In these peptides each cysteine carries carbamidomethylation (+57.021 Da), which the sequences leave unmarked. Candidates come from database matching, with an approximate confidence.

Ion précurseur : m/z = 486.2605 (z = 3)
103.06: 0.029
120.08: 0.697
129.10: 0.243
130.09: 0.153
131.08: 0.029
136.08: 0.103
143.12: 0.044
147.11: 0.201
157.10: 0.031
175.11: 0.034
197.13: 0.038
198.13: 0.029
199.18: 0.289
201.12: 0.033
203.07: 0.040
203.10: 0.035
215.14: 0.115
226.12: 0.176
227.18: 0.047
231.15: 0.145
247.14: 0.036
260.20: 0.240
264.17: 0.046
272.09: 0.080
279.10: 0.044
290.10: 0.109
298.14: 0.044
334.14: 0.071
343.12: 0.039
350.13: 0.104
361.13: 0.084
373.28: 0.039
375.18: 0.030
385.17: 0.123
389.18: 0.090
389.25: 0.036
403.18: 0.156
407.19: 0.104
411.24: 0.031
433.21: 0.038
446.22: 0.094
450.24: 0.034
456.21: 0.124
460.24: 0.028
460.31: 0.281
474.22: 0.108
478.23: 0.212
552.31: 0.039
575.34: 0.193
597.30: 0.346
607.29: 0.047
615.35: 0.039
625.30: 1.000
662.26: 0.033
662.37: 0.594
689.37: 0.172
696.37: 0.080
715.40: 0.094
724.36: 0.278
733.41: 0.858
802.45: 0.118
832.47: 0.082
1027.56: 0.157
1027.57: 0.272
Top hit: KYDAFVASDSLIK (confidence 99%)
Modifications: none
Share of listed intensity explained: 77%
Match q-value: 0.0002
Precursor neutral mass: 1455.760 Da
Peak assignments:
103.06: 0.029 = n/a
120.08: 0.697 = imm(F)
129.10: 0.243 = y1-H2O
130.09: 0.153 = y1-NH3
131.08: 0.029 = n/a
136.08: 0.103 = imm(Y)
143.12: 0.044 = n/a
147.11: 0.201 = y1
157.10: 0.031 = n/a
175.11: 0.034 = n/a
197.13: 0.038 = n/a
198.13: 0.029 = n/a
199.18: 0.289 = internal LI-CO
201.12: 0.033 = internal SL
203.07: 0.040 = internal SD
203.10: 0.035 = n/a
215.14: 0.115 = n/a
226.12: 0.176 = n/a
227.18: 0.047 = internal LI
231.15: 0.145 = n/a
247.14: 0.036 = internal FV
260.20: 0.240 = y2
264.17: 0.046 = a2
272.09: 0.080 = internal SDS-H2O
279.10: 0.044 = internal YD
290.10: 0.109 = internal SDS
298.14: 0.044 = n/a
334.14: 0.071 = internal DAF
343.12: 0.039 = n/a
350.13: 0.104 = internal YDA
361.13: 0.084 = internal ASDS
373.28: 0.039 = y3
375.18: 0.030 = n/a
385.17: 0.123 = n/a
389.18: 0.090 = b3-H2O
389.25: 0.036 = n/a
403.18: 0.156 = internal SDSL
407.19: 0.104 = b3
411.24: 0.031 = n/a
433.21: 0.038 = b8-NH3²⁺
446.22: 0.094 = n/a
450.24: 0.034 = a4
456.21: 0.124 = n/a
460.24: 0.028 = n/a
460.31: 0.281 = y4
474.22: 0.108 = n/a
478.23: 0.212 = b4
552.31: 0.039 = n/a
575.34: 0.193 = y5
597.30: 0.346 = a5
607.29: 0.047 = b5-H2O
615.35: 0.039 = n/a
625.30: 1.000 = b5
662.26: 0.033 = n/a
662.37: 0.594 = y6
689.37: 0.172 = n/a
696.37: 0.080 = a6
715.40: 0.094 = y7-H2O
724.36: 0.278 = b6
733.41: 0.858 = y7
802.45: 0.118 = n/a
832.47: 0.082 = y8
1027.56: 0.157 = n/a
1027.57: 0.272 = n/a

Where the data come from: The material is from Verticillium dahliae JR2. Conditions of this sample: strain: JR2; material: mycelium; medium: simulated xylem medium; time: 2 days; extract: GFP pull-down eluate. Digestion protease: trypsin. These spectra were measured on Q Exactive HF. The peak lists were processed by MaxQuant, which moves fragments of known charge to their 1+ m/z.